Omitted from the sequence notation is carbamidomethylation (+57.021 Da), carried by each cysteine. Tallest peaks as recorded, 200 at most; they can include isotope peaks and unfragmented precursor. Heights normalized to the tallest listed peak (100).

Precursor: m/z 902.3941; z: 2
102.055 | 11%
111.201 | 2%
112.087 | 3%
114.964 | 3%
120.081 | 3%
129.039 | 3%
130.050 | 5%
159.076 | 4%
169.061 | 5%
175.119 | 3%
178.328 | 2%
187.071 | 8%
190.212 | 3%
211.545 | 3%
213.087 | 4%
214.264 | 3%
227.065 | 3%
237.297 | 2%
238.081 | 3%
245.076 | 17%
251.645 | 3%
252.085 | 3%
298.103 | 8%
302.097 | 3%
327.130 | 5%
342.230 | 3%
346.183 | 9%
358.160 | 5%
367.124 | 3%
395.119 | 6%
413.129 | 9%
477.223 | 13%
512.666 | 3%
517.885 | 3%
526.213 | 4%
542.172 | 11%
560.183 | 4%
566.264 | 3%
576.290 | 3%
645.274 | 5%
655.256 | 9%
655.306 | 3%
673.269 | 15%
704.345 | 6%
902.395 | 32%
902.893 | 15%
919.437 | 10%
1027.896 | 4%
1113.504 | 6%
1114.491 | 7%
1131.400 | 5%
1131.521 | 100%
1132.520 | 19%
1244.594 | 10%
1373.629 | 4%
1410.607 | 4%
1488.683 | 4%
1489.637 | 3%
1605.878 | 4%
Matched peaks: 102.055 -> a1; 112.087 -> Imm-R-NH3; 159.076 -> a2; 169.061 -> b2-H2O; 175.119 -> y1; 187.071 -> b2; 213.087 -> internal PD; 227.065 -> internal ED-H2O; 245.076 -> internal ED; 298.103 -> b3-H2O; 302.097 -> internal GED; 327.130 -> internal PDN; 346.183 -> y3; 358.160 -> internal DEL; 413.129 -> b4-H2O; 477.223 -> y4; 542.172 -> b5-H2O; 560.183 -> b5; 566.264 -> y10^2; 576.290 -> y5; 645.274 -> a6; 655.256 -> b6-H2O; 655.306 -> internal PDNTQV; 673.269 -> b6; 704.345 -> y6; 902.395 -> precursor^2; 902.893 -> precursor^2 isotope; 919.437 -> y8; 1113.504 -> y10-H2O; 1114.491 -> y10-NH3; 1131.521 -> y10; 1132.520 -> y10 isotope; 1244.594 -> y11; 1373.629 -> y12; 1488.683 -> y13
Suggested sequence: EGEDELPDNTQVMGNR 0.99
PTMs: none; Molecular formula: C71H114N22O31S; Intensity explained: 83%; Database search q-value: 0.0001

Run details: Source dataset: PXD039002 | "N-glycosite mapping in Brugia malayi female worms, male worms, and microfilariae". Species of origin: Brugia malayi. Recorded for this sample: material: whole worms; time: adult male; treatment: PNGase F deglycosylation in 18O water; extract: total tryptic peptides (no enrichment). Protein cleavage by trypsin. The instrument was Q Exactive.